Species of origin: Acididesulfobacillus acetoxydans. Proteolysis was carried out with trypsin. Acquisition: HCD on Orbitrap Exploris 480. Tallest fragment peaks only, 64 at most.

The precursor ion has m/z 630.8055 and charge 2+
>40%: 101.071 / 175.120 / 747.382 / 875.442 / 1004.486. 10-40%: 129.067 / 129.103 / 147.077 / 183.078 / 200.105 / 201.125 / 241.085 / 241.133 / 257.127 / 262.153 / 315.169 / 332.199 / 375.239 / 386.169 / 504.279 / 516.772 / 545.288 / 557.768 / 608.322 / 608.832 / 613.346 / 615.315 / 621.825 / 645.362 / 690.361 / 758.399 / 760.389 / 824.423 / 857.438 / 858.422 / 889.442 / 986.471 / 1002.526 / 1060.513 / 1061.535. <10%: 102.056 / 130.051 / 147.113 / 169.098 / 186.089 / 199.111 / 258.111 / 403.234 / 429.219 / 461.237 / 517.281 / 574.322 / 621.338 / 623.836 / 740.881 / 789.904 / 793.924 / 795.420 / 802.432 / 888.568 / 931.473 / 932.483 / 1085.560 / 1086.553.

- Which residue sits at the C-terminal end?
  Arginine, written R.

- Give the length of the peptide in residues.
  The peptide is 11 residues long.

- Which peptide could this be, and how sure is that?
  AGQEQGWEISR
Reliability: near certain, 99%
Runners-up: -

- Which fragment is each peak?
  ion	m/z
a2	101.071
E immonium	102.056
b2	129.067
y1	175.120
int. GQ	186.089
int. IS	201.125
b3	257.127
int. QE	258.111
y2	262.153
y3	375.239
b4	386.169
y7-H2O²⁺	429.219
y4	504.279
y9-H2O²⁺	557.768
y5	690.361
y6	747.382
y7-H2O	857.438
y7-NH3	858.422
y7	875.442
y8-H2O	986.471
y8	1004.486